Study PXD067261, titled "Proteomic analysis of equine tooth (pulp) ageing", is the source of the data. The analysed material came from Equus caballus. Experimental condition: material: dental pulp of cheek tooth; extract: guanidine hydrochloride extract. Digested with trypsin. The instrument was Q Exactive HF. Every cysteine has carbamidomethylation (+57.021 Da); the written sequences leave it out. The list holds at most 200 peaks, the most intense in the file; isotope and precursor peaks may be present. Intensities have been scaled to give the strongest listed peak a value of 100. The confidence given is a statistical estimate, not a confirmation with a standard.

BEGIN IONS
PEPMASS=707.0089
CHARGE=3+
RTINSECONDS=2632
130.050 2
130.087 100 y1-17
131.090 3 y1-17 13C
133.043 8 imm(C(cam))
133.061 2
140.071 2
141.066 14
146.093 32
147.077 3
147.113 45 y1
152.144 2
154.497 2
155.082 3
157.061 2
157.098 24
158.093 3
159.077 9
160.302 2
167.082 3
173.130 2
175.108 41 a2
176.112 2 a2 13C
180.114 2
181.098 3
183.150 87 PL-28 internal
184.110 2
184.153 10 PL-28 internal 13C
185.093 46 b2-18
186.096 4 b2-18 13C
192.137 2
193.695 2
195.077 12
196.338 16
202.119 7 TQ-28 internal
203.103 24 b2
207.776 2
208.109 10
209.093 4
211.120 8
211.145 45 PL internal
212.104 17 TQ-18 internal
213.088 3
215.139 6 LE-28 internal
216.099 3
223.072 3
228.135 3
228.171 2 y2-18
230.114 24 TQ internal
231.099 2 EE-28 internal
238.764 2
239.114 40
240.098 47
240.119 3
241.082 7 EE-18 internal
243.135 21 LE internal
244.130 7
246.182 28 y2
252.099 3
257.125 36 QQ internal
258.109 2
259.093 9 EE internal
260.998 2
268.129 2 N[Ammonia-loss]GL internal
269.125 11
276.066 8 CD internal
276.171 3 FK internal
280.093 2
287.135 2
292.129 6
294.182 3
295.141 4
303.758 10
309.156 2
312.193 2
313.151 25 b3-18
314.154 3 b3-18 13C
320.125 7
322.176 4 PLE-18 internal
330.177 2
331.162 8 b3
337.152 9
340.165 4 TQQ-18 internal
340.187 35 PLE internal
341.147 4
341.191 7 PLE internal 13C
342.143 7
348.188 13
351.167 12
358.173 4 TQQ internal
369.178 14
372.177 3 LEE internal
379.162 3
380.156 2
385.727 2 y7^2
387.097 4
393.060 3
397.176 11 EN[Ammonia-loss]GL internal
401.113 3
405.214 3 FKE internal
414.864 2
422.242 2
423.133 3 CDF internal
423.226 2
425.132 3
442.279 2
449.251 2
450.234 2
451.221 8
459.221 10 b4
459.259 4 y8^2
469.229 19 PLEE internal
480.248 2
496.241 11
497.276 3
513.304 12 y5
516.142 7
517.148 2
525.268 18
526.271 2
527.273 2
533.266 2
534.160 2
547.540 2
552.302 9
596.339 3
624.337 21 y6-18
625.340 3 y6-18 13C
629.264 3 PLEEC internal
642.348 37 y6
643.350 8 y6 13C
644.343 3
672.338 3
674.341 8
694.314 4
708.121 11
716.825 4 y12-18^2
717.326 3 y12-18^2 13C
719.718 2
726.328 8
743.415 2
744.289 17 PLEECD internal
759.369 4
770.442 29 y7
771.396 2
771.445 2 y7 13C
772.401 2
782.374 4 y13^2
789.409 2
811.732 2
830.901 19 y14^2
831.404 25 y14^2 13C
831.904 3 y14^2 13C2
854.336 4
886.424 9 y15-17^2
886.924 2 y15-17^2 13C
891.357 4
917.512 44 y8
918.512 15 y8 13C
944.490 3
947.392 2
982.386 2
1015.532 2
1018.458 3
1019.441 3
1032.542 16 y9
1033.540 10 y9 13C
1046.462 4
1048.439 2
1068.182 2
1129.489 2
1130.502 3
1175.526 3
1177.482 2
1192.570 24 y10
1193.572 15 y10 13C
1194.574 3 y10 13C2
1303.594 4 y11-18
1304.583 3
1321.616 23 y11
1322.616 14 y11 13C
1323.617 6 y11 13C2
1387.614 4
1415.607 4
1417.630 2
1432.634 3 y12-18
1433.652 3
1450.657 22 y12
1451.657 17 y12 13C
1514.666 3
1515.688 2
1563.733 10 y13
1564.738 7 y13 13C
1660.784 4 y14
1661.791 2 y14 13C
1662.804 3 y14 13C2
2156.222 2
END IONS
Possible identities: {"TTQQPLEECDFKEN[Ammonia-loss]GLVK": "moderate"}
Measured neutral mass: 2118.005 Da